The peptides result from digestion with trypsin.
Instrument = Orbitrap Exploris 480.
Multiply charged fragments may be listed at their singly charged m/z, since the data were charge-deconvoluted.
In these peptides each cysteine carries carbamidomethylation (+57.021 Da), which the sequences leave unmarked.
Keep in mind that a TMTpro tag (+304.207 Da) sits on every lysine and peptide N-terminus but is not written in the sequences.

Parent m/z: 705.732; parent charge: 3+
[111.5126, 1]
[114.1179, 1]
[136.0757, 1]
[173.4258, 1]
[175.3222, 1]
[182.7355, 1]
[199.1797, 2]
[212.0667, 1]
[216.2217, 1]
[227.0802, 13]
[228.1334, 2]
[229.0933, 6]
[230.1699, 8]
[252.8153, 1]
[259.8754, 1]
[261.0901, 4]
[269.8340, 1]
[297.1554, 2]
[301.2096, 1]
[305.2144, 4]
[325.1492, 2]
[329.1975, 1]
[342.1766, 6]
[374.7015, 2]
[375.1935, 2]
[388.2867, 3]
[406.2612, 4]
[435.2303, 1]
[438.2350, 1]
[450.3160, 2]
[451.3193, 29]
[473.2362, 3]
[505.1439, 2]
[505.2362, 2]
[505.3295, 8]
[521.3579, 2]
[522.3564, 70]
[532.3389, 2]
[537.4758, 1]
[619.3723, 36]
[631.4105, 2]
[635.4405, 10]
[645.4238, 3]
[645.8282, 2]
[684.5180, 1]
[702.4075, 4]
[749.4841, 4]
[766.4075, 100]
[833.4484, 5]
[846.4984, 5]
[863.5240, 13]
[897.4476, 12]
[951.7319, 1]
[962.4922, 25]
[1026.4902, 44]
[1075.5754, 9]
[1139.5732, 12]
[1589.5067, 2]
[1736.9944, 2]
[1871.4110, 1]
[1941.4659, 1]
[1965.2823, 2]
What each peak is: 766.4075 -> b4 | 522.3564 -> y2 | 1026.4902 -> b6 | 619.3723 -> b3 | 451.3193 -> y1 | 962.4922 -> b6-CH4SO | 863.5240 -> y5 | 1139.5732 -> b7 | 897.4476 -> b5 | 635.4405 -> y3 | 1075.5754 -> b7-CH4SO | 505.3295 -> b2 | 342.1766 -> internal INN | 229.0933 -> internal NN | 846.4984 -> y5-NH3 | 833.4484 -> b5-CH4SO | 749.4841 -> y4 | 261.0901 -> internal ME | 406.2612 -> b1 | 702.4075 -> b4-CH4SO | 305.2144 -> whole tag | 228.1334 -> internal IN
Ranking:
- TVNM(ox)MELINNIAK (0.99)
Modified residues: oxidation on M4 | Cleavages seen: 12 of 12 | Order taken from the database: none